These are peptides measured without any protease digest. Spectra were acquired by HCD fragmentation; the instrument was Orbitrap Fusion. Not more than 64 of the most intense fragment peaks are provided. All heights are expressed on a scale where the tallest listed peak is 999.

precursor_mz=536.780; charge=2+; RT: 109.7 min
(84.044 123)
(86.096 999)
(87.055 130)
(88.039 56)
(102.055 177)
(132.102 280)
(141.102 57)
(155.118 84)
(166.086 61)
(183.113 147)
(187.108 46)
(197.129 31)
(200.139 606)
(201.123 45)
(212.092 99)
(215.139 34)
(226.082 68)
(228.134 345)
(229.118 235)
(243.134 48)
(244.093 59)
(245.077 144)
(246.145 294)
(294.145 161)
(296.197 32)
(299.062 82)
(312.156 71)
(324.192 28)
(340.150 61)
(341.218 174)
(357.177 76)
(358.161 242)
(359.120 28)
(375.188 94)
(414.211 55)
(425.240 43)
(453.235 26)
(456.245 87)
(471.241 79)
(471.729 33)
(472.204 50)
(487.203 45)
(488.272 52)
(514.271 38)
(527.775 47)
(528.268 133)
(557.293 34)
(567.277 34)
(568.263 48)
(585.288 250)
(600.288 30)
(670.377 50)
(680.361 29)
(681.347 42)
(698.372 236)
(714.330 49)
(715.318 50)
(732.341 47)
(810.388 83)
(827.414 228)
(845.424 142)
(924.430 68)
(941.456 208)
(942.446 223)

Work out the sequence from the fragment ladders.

Precursor m/z = 536.780, charge = 2+, neutral mass = 1071.545 Da.

y-ion ladder, read starting at the C-terminus, from H2O plus a proton (19.018):
y1 132.102: +113.084 = L/I
y2 246.145: +114.043 = N
y3 375.188: +129.043 = E
y4 488.272: +113.084 = L/I
y6 732.341: +244.069 = perhaps D + E, or M(+15.99) + P (order unknown)
y7 845.424: +113.083 = L/I
Step from the last y ion to MH+: 227.13 = perhaps A + R, or L/I + N, or Q + V (order unknown)

The b-ion series, read from the N-terminus, with a start of 1.007 (one proton):
b2 228.134: +227.127 = perhaps A + R, or L/I + N, or Q + V (order unknown)
b3 341.218: +113.084 = L/I
b4 456.245: +115.027 = D
b5 585.288: +129.043 = E
b6 698.372: +113.084 = L/I
b7 827.414: +129.042 = E
b8 941.456: +114.042 = N
The gap from the last b ion to the whole peptide (MH+, less water) is 113.09, which corresponds to L/I

Sequence with mass gaps: [227.127]LDELENL. Any L could be I.

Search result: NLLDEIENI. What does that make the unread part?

NL weighs 227.127, for the gap of 227.127.
Whole peptide: calculated 1071.545 Da, measured 1071.545.

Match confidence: 99%
Assigned peaks: 132.102 is y1, 246.145 is y2, 375.188 is y3, 488.272 is y4, 732.341 is y6, 845.424 is y7, 228.134 is b2, 341.218 is b3, 456.245 is b4, 585.288 is b5, 698.372 is b6, 827.414 is b7, 941.456 is b8, 229.118 is y2-NH3, 357.177 is y3-H2O, 358.161 is y3-NH3, 471.241 is y4-NH3, 600.288 is y5-NH3, 714.330 is y6-H2O, 715.318 is y6-NH3, 324.192 is b3-NH3, 567.277 is b5-H2O, 568.263 is b5-NH3, 680.361 is b6-H2O, 681.347 is b6-NH3, 810.388 is b7-NH3, 924.430 is b8-NH3, 87.055 is a1, 200.139 is a2, 557.293 is a5, 670.377 is a6, 527.775 is prec-H2O²⁺, 528.268 is prec-NH3²⁺, 215.139 is int. EI-CO, 226.082 is int. EN-H2O, 243.134 is int. EI, 244.093 is int. EN, 245.077 is int. DE, 487.203 is int. DEIE, 84.044 is E-H2O immonium, 86.096 is L/I immonium, 88.039 is D immonium, 102.055 is E immonium